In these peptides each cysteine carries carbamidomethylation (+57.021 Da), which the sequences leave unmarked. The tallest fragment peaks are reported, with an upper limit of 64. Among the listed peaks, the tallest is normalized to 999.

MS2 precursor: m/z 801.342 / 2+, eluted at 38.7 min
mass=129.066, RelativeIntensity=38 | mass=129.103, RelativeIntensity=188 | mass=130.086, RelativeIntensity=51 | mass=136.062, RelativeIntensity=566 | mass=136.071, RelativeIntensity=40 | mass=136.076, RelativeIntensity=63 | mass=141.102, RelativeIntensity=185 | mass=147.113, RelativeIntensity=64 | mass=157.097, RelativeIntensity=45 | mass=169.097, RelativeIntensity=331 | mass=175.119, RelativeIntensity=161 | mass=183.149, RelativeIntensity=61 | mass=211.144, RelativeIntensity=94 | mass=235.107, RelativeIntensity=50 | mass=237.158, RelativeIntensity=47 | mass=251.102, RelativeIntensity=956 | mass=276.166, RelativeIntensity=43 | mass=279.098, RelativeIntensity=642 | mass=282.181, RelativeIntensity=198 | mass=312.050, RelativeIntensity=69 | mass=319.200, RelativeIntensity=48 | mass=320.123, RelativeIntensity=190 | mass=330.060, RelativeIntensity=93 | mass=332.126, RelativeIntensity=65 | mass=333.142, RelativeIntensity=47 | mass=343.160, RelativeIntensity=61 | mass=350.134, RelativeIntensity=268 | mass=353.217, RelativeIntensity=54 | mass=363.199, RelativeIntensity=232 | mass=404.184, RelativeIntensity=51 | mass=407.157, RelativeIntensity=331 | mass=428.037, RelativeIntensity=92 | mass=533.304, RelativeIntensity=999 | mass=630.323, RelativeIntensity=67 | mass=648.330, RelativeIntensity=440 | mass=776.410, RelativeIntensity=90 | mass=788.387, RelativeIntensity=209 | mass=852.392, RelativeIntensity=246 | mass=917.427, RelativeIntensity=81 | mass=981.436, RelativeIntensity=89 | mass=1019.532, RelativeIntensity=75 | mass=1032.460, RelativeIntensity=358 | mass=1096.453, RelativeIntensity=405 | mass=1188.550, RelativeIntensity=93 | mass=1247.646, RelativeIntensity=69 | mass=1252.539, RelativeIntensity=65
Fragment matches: 175.119 (y1 +R) | 276.166 (y2 +T) | 363.199 (y3 +S) | 533.304 (y5 +GL) | 648.330 (y6 +N(deam)) | 852.392 (y8 +GM(ox)) | 981.436 (y9 +E) | 1096.453 (y10 +D) | 1252.539 (y12 +GV) | 279.098 (b2 +DY) | 350.134 (b3 +A) | 407.157 (b4 +G) | 630.323 (y6-H2O) | 788.387 (y8-CH4SO) | 917.427 (y9-CH4SO) | 1032.460 (y10-CH4SO) | 1188.550 (y12-CH4SO) | 332.126 (b3-H2O) | 251.102 (a2) | 129.066 (int AG) | 129.103 (int GV-CO) | 157.097 (int GV) | 235.107 (int YA) | 343.160 (int AGVD) | 136.076 (imm. Y)
Suggested sequence: DYAGVDEGM(ox)N(deam)GLSTR [99%]
Calculated mass: 1600.6675 Da
Share of listed intensity explained: 71%
Precursor neutral mass: 1600.669 Da

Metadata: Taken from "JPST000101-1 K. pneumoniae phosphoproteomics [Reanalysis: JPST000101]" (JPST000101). Sampled organism(s): Klebsiella pneumoniae. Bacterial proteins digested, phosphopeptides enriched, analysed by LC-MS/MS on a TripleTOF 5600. Recorded for this sample: extract: phosphopeptide enrichment. Protein cleavage by trypsin. The spectra were recorded on TripleTOF 5600.